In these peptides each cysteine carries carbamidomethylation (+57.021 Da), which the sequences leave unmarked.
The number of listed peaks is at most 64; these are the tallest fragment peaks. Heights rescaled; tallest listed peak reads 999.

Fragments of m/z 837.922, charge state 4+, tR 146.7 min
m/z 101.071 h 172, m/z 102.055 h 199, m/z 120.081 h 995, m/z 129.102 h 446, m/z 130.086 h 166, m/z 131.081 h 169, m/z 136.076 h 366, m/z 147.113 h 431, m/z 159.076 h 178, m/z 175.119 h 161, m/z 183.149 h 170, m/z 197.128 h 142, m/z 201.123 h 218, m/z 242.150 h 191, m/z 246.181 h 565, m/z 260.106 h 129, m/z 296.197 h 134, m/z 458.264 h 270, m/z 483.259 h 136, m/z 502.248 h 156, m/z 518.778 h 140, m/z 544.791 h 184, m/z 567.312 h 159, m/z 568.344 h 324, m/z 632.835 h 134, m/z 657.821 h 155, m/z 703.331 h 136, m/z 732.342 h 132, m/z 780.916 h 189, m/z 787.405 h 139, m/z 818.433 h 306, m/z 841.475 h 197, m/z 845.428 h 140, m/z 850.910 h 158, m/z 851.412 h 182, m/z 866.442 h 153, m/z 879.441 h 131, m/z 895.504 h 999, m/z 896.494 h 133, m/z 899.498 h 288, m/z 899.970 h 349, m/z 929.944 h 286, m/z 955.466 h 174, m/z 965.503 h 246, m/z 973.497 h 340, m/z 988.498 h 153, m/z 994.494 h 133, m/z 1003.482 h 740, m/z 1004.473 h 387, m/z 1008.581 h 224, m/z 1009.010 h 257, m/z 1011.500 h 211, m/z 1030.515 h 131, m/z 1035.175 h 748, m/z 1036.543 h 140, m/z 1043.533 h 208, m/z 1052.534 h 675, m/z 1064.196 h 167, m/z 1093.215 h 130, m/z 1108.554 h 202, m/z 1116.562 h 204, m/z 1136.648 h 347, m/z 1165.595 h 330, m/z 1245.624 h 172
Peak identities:
y1: 147.113
y2: 246.181
y8: 879.441
y16^2: 818.433
y17^2: 899.970
y18^2: 973.497
y19^2: 1009.010
y20^2: 1052.534
y29^3: 1064.196
y30^3: 1093.215
b2: 159.076
b7: 787.405
b9: 1003.482
b9^2: 502.248
b10: 1116.562
b11: 1245.624
y1-H2O: 129.102
y1-NH3: 130.086
y20-H2O^2: 1043.533
y21-NH3^2: 1108.554
b12-H2O^2: 657.821
a2: 131.081
internal VP: 197.128
internal SL: 201.123
internal PFTDLE: 703.331
immonium Q: 101.071
immonium E: 102.055
immonium F: 120.081
immonium Y: 136.076
Top hit: ASLDRPFTDLESAFYSIVGLSSLGVQVPDVK plus a calcium ion in place of two protons (+37.947 Da), site not determined (0.40)
Measured neutral mass: 3347.659 Da

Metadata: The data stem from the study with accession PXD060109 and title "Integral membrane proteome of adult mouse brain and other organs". Sample origin: Mus musculus. Sample details: genotype: wild type; material: intestine; extract: integral membrane fraction (carbonate-extracted); time: adult. The digestion used trypsin.